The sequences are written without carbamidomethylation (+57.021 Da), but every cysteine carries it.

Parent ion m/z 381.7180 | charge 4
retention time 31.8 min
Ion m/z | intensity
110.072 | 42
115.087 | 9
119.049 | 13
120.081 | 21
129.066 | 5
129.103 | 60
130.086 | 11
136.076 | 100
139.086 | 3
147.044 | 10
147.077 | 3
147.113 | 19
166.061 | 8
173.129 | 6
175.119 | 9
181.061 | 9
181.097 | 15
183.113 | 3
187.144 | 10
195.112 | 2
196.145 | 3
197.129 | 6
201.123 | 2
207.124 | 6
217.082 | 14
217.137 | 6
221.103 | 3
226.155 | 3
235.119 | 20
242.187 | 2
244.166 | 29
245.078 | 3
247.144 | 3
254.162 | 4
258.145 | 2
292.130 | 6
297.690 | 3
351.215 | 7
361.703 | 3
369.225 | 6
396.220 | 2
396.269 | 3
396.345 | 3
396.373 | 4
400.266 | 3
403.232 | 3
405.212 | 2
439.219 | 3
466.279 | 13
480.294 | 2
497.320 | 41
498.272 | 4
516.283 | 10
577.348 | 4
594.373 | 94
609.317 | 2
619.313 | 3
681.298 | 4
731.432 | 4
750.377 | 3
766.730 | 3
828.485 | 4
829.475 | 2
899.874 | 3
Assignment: YQLKYPHPPRPK
Reliability: 0.99
Mods: none; Formula: C73H110N20O16; Calculated mass: 1522.8409 Da; Precursor mass error: +1.3 ppm; Intensity explained: 68%; Backbone bonds with an ion: 9 of 11; Measured neutral mass: 1522.843 Da; Order taken from the database: Y1-Q2, K4-Y5
Matched peaks: 110.072 -> imm. H; 129.103 -> y1-H2O; 130.086 -> y1-NH3; 136.076 -> imm. Y; 147.113 -> y1; 195.112 -> internal-PP; 207.124 -> internal-PH-CO; 226.155 -> y2-H2O; 235.119 -> internal-PH; 242.187 -> internal-LK; 244.166 -> y2; 254.162 -> internal-PR; 292.130 -> b2; 297.690 -> y5++; 351.215 -> internal-PPR; 400.266 -> y3; 405.212 -> b3; 480.294 -> y4-NH3; 497.320 -> y4; 516.283 -> b4-NH3; 577.348 -> y5-NH3; 594.373 -> y5; 731.432 -> y6; 828.485 -> y7

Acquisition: Material from Schistosoma mansoni was analysed. The proteins had been digested by trypsin.